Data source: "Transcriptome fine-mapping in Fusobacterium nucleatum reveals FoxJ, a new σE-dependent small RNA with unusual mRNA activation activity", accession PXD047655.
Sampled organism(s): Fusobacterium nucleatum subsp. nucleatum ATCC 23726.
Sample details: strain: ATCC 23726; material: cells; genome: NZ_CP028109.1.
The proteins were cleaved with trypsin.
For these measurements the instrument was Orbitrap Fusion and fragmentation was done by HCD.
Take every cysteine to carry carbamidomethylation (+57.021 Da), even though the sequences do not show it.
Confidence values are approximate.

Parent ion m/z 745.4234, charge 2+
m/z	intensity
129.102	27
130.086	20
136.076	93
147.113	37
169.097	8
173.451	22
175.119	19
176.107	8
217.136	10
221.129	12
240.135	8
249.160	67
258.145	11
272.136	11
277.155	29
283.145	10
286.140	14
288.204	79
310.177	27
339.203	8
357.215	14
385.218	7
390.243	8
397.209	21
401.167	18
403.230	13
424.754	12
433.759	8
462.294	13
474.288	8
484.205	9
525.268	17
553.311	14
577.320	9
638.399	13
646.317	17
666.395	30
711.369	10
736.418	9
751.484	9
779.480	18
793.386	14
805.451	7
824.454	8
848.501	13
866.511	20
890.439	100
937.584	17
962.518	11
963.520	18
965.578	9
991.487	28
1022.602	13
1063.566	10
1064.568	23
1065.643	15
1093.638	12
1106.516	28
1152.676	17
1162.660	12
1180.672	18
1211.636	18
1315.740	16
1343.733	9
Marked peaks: 147.113 y1, 310.177 y2, 397.209 y3, 525.268 y5, 711.369 y7, 824.454 y8, 272.136 b2, 385.218 b3, 553.311 b5, 666.395 b6, 779.480 b7, 390.243 b7 2+, 866.511 b8, 433.759 b8 2+, 965.578 b9, 1022.602 b10, 1093.638 b11, 1180.672 b12, 1343.733 b13, 129.102 y1-H2O, 130.086 y1-NH3, 1315.740 y13-H2O, 848.501 b8-H2O, 424.754 b8-H2O 2+, 474.288 b9-H2O 2+, 1162.660 b12-H2O, 638.399 a6, 751.484 a7, 937.584 a9, 1065.643 a11, 1152.676 a12, 736.418 prec-H2O 2+, 357.215 int LSVG, 136.076 imm. Y
Sequence: RDLPAILSVGASYK (prob. 99%)
Mods: none
Error: +1.5 ppm
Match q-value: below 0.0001
Organism: Fusobacterium nucleatum
Order taken from the database: R1-D2, P4-A5
Probable second peptide in the scan: IYFTGTNLDTTIK (2+), giving 277.155 b2, 462.294 y4, 577.320 y5, 962.518 y9, 1063.566 y10